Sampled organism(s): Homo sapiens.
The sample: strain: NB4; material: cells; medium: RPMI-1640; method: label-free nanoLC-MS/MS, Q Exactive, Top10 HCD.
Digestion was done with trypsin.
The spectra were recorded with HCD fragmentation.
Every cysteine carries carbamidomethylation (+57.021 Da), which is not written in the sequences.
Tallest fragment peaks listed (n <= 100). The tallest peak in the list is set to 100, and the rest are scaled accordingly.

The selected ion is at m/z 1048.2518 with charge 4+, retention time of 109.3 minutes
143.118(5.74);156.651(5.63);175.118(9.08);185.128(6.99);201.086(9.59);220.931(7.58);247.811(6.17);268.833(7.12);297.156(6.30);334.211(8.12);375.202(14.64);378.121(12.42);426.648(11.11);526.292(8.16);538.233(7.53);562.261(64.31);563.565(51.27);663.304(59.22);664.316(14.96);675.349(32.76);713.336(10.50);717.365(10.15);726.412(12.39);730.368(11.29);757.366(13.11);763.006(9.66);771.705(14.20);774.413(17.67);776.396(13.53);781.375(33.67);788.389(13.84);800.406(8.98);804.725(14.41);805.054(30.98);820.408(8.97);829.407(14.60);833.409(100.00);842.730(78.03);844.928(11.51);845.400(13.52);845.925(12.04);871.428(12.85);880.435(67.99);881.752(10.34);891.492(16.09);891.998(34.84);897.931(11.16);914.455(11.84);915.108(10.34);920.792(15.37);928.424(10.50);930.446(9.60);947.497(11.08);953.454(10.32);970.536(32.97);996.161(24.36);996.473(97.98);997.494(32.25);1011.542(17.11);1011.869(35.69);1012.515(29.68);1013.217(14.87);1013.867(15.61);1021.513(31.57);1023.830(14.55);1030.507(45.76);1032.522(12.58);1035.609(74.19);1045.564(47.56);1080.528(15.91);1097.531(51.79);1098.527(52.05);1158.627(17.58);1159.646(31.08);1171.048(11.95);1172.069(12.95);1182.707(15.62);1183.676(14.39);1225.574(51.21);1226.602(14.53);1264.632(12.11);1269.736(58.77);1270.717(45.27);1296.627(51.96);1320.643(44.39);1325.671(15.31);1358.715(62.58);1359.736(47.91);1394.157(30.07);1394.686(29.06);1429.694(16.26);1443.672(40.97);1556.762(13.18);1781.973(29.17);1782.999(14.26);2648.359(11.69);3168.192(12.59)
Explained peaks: y1 = 175.118 | internal NLF = 375.202 | y5 = 562.261 | y6 = 663.304 | y13-H2O^2+ = 713.336 | y7 = 776.396 | y8 = 833.409 | y16^2+ = 871.428 | y17-H2O^2+ = 897.931 | y9 = 996.473 | y36^4+ = 997.494 | y10 = 1097.531 | y10 iso1 = 1098.527 | y11 = 1225.574 | y12 = 1296.627 | y13 = 1443.672 | y14 = 1556.762
Best match: [+43.0058]-CPHPLTFDVNNPLHLDYVMAAANLFAQTYGLTGSQDR - highly likely, 90%
Mods: carbamylation on the N-terminus
Elemental formula: C185H277N51O57S2
Explained intensity: 29%
Backbone bonds with an ion: 13 of 36
From protein: Ubiquitin-like modifier-activating enzyme 1 (UBA1, P22314)
Taxon: Homo sapiens
Order not shown by the fragments: P2-A21, A22-N23, G33-D36